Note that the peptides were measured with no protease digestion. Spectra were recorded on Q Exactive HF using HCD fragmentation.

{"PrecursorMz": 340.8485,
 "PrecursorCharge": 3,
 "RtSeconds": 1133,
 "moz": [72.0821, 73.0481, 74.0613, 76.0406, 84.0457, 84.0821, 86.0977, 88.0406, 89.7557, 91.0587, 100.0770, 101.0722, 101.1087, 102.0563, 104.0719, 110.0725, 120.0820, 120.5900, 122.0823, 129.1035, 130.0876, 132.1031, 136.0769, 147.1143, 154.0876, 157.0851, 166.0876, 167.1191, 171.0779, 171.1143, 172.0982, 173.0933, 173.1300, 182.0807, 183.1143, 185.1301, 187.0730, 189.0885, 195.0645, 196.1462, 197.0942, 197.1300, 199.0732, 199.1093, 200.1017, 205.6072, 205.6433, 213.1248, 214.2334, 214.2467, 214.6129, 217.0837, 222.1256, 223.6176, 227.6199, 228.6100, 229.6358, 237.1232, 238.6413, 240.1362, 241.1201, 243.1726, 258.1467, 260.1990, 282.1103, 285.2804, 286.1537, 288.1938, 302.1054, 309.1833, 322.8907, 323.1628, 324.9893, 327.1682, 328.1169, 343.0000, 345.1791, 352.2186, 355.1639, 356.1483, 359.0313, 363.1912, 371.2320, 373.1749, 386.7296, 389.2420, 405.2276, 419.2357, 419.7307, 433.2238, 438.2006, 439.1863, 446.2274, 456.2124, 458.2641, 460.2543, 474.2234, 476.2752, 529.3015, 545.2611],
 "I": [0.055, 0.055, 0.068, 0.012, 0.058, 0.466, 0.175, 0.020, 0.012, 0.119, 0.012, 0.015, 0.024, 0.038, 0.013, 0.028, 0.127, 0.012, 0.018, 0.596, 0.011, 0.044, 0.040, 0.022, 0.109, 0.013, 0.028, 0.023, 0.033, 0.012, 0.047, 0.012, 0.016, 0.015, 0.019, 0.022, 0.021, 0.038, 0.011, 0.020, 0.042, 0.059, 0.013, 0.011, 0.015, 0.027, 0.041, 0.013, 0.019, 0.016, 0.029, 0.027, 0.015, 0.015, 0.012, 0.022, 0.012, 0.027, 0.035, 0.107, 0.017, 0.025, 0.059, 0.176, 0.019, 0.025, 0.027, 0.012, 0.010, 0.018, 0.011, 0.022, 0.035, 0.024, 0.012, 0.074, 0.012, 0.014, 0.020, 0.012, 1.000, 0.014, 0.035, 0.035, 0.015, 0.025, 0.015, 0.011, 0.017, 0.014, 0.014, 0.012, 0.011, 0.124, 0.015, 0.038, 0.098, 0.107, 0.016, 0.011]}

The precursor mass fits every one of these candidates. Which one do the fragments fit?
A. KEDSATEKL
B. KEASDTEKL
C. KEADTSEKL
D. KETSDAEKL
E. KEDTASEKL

E (KEDTASEKL). Per candidate, the matched b and y ions number 5 for A, 4 for B, 7 for C, 6 for D and 9 for E.

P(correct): 0.99
Annotation: imm. T = 74.06; imm. E-H2O = 84.05; imm. K-NH3 = 84.08; imm. L/I = 86.10; imm. D = 88.04; a1 = 101.11; imm. E = 102.06; y1 = 132.10; b4-H2O²⁺ = 228.61; y4-H2O²⁺ = 229.64; y4²⁺ = 238.64; b2-H2O = 240.14; b2-NH3 = 241.12; y2-NH3 = 243.17; b2 = 258.15; y2 = 260.20; a3 = 345.18; b3-H2O = 355.16; b3-NH3 = 356.15; y3-H2O = 371.23; b3 = 373.17; y3 = 389.24; a4 = 446.23; b4-H2O = 456.21; y4-H2O = 458.26; b4 = 474.22; y4 = 476.28; y5-H2O = 529.30; b5 = 545.26